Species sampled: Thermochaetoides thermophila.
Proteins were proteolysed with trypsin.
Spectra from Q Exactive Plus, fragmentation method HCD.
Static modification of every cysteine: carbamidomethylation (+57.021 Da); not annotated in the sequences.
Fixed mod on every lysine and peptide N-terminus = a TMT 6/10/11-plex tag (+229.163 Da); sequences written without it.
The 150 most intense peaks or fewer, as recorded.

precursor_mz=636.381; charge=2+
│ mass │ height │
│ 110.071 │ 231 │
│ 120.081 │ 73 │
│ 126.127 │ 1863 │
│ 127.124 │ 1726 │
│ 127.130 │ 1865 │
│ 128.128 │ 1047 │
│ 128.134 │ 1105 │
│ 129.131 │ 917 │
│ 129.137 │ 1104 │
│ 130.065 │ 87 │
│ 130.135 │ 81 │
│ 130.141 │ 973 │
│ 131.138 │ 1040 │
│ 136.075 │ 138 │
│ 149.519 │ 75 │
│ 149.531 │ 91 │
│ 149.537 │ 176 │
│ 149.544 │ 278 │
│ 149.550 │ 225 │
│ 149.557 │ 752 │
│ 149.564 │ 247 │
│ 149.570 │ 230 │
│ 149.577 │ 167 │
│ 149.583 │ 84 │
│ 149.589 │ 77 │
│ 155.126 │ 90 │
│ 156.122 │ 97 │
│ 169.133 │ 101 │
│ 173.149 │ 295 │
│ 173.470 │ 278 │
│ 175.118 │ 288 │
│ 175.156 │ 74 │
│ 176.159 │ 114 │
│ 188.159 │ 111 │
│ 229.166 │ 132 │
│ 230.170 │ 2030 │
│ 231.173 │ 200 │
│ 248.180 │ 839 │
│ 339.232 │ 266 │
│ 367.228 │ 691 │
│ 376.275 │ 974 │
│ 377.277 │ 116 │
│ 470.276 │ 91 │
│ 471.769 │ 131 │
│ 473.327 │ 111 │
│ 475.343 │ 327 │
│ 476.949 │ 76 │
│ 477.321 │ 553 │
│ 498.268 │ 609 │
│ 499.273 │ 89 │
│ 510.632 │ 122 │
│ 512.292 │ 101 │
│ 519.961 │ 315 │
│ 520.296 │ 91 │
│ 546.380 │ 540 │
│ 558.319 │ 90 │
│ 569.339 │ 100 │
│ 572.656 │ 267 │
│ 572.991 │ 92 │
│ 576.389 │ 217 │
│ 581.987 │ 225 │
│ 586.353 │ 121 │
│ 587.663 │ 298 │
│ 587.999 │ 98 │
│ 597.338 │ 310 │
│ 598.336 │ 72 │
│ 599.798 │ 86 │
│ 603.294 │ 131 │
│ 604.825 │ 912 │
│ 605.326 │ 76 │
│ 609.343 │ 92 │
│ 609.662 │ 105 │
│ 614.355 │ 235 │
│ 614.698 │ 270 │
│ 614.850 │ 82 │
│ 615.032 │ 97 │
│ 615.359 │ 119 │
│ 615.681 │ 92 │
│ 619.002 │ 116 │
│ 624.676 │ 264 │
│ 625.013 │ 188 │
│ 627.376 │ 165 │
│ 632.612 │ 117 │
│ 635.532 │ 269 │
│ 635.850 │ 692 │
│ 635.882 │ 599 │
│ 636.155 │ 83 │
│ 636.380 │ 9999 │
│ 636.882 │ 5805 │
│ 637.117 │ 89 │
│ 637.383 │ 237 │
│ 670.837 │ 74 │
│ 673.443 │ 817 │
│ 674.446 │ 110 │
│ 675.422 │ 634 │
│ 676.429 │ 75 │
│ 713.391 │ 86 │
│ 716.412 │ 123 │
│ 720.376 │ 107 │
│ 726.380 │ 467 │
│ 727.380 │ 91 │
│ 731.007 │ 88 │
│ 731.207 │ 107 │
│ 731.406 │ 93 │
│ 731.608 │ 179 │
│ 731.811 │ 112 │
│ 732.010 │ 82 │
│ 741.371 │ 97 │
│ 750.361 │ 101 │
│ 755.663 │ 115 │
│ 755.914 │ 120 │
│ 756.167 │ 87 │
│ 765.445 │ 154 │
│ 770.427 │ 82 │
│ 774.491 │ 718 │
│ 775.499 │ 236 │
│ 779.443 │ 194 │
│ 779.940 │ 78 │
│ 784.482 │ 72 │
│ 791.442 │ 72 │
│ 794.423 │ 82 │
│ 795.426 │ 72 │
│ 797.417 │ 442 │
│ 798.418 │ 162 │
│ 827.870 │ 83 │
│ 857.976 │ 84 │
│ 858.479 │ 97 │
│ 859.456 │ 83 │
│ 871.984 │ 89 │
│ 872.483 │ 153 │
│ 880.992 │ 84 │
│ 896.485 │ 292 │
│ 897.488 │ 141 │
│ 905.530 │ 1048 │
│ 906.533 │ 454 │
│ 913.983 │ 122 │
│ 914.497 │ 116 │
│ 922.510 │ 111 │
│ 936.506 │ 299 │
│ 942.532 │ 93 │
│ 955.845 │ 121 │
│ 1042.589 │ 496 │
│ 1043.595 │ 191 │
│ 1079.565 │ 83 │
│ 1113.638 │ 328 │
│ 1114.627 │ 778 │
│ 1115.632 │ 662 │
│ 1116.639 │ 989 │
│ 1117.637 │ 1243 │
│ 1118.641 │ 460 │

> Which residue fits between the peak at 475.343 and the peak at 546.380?
The residue mass of alanine (A) is 71.037, which matches the gap of 71.037.

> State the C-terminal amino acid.
K (lysine).

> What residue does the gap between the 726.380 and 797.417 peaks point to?
Subtraction gives 71.037, which matches the residue mass of alanine (A) (71.037).

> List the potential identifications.
HMVEAVK
Match confidence: confident

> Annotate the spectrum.
636.380 (precursor++), 636.882 (precursor++ iso1), 230.170 (tag ion), 127.130 (reporter ion), 126.127 (reporter ion), 127.124 (reporter ion), 128.134 (reporter ion), 129.137 (reporter ion), 905.530 (y6+), 128.128 (reporter ion), 131.138 (reporter ion), 376.275 (y1+), 130.141 (reporter ion), 129.131 (reporter ion), 774.491 (y5+), 367.228 (b1+), 675.422 (y4+), 498.268 (b2+), 546.380 (y3+), 726.380 (b4+), 906.533 (y6+ iso1), 797.417 (b5+), 475.343 (y2+), 597.338 (b3+), 896.485 (b6+), 339.232 (a1+), 637.383 (precursor++ iso2), 775.499 (y5+ iso1), 110.071 (imm. H), 231.173 (tag ion iso1), 627.376 (precursor-H2O++), 798.418 (b5+ iso1), 897.488 (b6+ iso1), 377.277 (y1+ iso1), 569.339 (a3+), 727.380 (b4+ iso1), 470.276 (a2+), 499.273 (b2+ iso1), 130.135 (reporter ion), 676.429 (y4+ iso1), 598.336 (b3+ iso1)

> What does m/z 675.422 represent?
m/z 675.422 is identified as y4+, representing the last 4 residues (EAVK), charge 1+.

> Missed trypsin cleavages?
No, none.

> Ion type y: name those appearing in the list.
y1, y2, y3, y4, y5 and y6.